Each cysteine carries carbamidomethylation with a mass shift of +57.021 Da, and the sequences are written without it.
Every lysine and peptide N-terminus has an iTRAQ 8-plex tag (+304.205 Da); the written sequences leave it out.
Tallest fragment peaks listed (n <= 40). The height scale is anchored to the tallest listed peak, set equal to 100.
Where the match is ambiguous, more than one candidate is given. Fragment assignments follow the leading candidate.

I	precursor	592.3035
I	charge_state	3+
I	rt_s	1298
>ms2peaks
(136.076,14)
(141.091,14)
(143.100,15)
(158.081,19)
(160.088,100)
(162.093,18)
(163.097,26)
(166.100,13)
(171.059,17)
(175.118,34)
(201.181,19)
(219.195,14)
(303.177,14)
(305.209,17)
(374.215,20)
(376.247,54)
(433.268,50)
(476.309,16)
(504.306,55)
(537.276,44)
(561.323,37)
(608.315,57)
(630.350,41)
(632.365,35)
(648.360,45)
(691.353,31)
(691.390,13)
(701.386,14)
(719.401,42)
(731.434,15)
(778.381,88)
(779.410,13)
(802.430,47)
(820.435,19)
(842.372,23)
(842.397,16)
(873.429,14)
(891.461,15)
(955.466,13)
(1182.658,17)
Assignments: y8-CH4SO (778.381), y6 (608.315), b3 (504.306), b1 (376.247), b2 (433.268), b7-H2O (802.430), b5 (648.360), y5 (537.276), b6 (719.401), b5-H2O (630.350), b4 (561.323), y1 (175.118), y7-CH4SO (691.353), y8 (842.372), y4 (374.215), b7 (820.435), intact tag (305.209), a3 (476.309), y9-CH4SO (891.461), b6-H2O (701.386), imm Y (136.076), y3 (303.177), y9 (955.466)
Proposed peptides:
1) AGAGSATLSM[Oxidation]AYAGAR, 0.99
Formula: C67[13C]7H123N22[15N]O25S; Share of listed intensity explained: 68%; Source protein: Malate dehydrogenase, mitochondrial (Mdh2, P08249); Residues: 242-257; Protein's organism: Mus musculus; Measured neutral mass: 1773.889 Da; Order not fixed by the main ion series: S9-M10, G14-A15

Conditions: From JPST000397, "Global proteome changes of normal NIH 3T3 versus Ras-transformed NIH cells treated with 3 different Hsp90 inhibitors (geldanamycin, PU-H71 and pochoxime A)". The sample was prepared from Mus musculus. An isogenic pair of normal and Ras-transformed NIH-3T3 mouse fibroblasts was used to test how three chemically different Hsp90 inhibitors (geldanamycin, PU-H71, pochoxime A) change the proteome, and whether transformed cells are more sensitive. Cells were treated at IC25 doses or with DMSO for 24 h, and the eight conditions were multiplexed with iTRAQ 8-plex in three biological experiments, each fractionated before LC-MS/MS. Sample details: material: cultured fibroblast cells; time: 24 h treatment; medium: DMEM with 10% fetal bovine serum; mixed in run: normal NIH-3T3 and Ras-transformed NIH-3T3 cells treated with vehicle (DMSO), geldanamycin, PU-H71 or pochoxime A. Digested with trypsin. Instrument = TripleTOF 5600.